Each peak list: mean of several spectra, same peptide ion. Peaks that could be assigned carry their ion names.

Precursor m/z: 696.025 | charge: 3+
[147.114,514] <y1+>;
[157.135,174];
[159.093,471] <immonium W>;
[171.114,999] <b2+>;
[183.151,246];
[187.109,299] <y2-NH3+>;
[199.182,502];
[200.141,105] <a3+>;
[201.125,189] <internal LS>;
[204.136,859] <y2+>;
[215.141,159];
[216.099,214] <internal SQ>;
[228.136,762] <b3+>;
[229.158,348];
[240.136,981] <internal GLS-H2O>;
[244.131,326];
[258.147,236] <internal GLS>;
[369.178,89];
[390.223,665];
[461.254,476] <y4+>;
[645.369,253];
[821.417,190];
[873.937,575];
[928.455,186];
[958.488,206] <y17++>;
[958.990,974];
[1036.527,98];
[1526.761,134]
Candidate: AVGLSQYEHLIDDAIAWGK [very likely]
Share of listed intensity explained: 56% | Backbone bonds with an ion: 5 of 18

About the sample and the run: The biological material was derived from Escherichia coli. Fragmented using HCD.